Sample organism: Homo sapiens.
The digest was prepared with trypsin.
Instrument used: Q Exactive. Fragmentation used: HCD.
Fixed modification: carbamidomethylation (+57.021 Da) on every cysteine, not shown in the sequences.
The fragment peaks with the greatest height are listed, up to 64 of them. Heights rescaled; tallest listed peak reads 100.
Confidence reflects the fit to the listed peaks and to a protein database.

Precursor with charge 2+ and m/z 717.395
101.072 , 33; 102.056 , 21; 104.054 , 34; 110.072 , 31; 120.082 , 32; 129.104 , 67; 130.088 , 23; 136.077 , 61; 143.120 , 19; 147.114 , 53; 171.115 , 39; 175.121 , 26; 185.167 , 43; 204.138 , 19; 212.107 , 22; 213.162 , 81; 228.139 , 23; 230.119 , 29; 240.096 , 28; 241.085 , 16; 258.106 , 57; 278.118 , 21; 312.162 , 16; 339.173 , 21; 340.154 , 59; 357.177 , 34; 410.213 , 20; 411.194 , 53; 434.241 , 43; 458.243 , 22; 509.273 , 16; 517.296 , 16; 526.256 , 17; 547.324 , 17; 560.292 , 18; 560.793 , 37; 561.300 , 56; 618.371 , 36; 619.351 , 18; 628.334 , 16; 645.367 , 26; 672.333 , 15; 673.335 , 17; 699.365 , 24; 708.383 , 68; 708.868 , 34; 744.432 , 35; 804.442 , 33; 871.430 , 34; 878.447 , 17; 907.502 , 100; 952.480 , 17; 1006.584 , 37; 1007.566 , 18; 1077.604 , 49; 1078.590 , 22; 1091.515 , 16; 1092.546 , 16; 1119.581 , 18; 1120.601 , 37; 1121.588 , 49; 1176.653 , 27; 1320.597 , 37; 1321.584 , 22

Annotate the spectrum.
101.072 -> a1, 102.056 -> E immonium, 129.104 -> y1-H2O, 130.088 -> y1-NH3, 136.077 -> Y immonium, 143.120 -> internal-VA-CO, 147.114 -> y1, 171.115 -> internal-VA, 230.119 -> a2, 240.096 -> b2-H2O, 241.085 -> b2-NH3, 258.106 -> b2, 339.173 -> b3-H2O, 340.154 -> b3-NH3, 357.177 -> b3, 410.213 -> b4-H2O, 411.194 -> b4-NH3, 509.273 -> b5-H2O, 517.296 -> y4, 628.334 -> y5-NH3, 645.367 -> y5, 672.333 -> b6-H2O, 673.335 -> b6-NH3, 708.383 -> p-H2O++, 708.868 -> p-NH3++, 744.432 -> y6, 907.502 -> y7, 1006.584 -> y8, 1077.604 -> y9, 1176.653 -> y10

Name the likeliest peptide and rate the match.
QEVAVYVQELQK
Chance of being right: 99%

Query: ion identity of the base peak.
The ion observed at m/z 907.502 is y7. It represents the last 7 residues (YVQELQK), charge 1+.

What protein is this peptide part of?
Early endosome antigen 1 (EEA1, Q15075), residues 281 to 292.